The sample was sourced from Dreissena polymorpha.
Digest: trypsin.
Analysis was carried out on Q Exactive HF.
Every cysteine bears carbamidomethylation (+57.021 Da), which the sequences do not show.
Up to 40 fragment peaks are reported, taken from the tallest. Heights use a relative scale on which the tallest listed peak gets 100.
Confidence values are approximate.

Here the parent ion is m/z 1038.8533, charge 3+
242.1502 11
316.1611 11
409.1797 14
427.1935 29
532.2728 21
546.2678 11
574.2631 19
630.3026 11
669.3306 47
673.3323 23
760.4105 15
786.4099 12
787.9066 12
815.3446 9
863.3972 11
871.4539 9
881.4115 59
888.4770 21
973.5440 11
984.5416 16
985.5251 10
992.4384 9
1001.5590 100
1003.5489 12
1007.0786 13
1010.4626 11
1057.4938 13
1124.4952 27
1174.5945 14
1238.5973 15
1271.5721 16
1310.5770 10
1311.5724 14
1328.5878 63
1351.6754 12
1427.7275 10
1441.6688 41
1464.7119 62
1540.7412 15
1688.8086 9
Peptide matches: {"KFAWNIQIPGGSQFVLGFNEPDHGEQAK": "90%"}
Modified residues: none
Formula: C143H208N38O41
Mass error: +0.7 ppm
Backbone bonds with an ion: 13 of 27
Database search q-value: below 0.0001
Taxon: Dreissena polymorpha
Explained peaks: b8 at 1001.5590 | y12 at 1328.5878 | y8 at 881.4115 | y6 at 669.3306 | y13 at 1441.6688 | int(PGGSQ) at 427.1935 | y10 at 1124.4952 | y5 at 532.2728 | b7 at 888.4770 | int(PGGSQF) at 574.2631 | b8-NH3 at 984.5416 | y11 at 1271.5721 | y14 at 1540.7412 | b6 at 760.4105 | y12-NH3 at 1311.5724 | y20^2 at 1057.4938 | b14^2 at 787.9066 | y9 at 1010.4626 | b5-NH3 at 630.3026 | y8-H2O at 863.3972 | int(IQ) at 242.1502 | b13 at 1427.7275 | y12-H2O at 1310.5770 | b7-NH3 at 871.4539 | y9-H2O at 992.4384